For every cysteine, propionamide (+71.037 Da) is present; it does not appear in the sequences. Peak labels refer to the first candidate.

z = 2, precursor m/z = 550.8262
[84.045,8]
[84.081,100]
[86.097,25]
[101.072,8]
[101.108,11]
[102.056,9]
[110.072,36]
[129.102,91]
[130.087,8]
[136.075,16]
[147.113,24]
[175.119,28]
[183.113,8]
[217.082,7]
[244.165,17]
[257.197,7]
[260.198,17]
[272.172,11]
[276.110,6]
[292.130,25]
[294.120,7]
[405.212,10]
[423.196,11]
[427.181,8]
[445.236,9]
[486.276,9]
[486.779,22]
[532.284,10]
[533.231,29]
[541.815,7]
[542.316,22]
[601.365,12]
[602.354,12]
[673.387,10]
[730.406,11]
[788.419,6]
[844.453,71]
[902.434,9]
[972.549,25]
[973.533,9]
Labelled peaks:
84.045 → imm(E-H2O)
84.081 → imm(K-NH3)
86.097 → imm(L/I)
101.108 → a(1)
102.056 → imm(E)
175.119 → y(1)
257.197 → b(2)
486.779 → y(8)++
541.815 → p-H2O++
542.316 → p-NH3++
601.365 → y(5)
730.406 → y(6)
844.453 → y(7)
972.549 → y(8)
Peptide matches:
1. KKNEAELLR (prob. 99%)
Modifications: none
Calculated monoisotopic mass: 1099.6350 Da
Intensity explained: 46%
Bond coverage: 5 of 8
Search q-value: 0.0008
Protein match: Leucine zipper putative tumor suppressor 1 (LZTS1, Q9Y250)
Organism: Homo sapiens

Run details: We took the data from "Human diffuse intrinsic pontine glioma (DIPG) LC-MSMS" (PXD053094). The sample was prepared from Homo sapiens. Conditions of this sample: material: anti-Flag immunoprecipitate from whole-cell lysate; extract: Flag affinity pull-down, SDS-PAGE gel bands. Digestion of the proteins employed trypsin. Mass spectrometer: Q Exactive HF. Fragmentation method: HCD.